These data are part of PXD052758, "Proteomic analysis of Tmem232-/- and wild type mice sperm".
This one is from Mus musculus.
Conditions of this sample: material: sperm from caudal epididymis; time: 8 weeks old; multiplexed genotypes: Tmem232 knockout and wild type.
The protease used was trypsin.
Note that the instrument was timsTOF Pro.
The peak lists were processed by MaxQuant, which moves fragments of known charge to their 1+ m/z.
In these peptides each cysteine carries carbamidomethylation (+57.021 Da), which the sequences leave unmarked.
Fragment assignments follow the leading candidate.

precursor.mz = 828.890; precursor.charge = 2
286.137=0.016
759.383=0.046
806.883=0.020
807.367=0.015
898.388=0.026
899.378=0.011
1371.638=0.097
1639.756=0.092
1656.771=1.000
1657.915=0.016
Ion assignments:
759.383  y(7)
1371.638  y(12)
286.137  b(3) +LGD
898.388  b(8)
1656.771  precursor
Call: LGDVYVNDAFGTAHR with a sodium ion in place of a proton (+21.982 Da) (unlocalised) (0.40)